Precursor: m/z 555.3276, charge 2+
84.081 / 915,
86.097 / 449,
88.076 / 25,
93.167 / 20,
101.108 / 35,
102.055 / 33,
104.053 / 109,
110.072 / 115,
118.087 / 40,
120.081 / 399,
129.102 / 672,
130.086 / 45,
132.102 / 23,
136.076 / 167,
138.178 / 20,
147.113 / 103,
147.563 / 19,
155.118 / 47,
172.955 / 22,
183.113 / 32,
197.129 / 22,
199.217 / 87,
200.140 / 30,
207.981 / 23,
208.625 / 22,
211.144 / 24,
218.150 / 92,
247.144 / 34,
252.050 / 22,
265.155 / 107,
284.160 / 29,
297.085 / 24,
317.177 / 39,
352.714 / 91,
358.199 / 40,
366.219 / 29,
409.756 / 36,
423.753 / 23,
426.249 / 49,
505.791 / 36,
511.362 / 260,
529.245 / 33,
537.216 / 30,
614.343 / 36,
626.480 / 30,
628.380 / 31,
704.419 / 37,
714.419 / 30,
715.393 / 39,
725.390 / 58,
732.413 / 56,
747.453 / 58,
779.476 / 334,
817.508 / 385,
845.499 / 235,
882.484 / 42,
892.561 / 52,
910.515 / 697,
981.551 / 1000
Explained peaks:
84.081,imm. K-NH3
86.097,imm. L/I
101.108,a1
118.087,y1
120.081,imm. F
136.076,imm. Y
183.113,b2-NH3
200.140,b2
247.144,y2-H2O
265.155,y2
317.177,b5 2+
358.199,b6-NH3 2+
704.419,a6
715.393,b6-NH3
732.413,b6
747.453,y6
817.508,a7
845.499,b7
910.515,y7
981.551,y8
Candidate peptides:
1. KAYNRVIFV [confident]
Molecular formula: C53H84N14O12; Precursor mass error: +1.2 ppm; Precursor neutral mass: 1108.641 Da

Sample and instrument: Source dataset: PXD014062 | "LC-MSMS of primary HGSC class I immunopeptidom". The biological source of the sample is Homo sapiens. Sample details: material: ovarian tumor tissue; clinical group: high-grade serous ovarian carcinoma; extract: MHC class I immunoprecipitated peptides (W6/32). These are peptides measured without any protease digest. Acquisition was done on Q Exactive HF.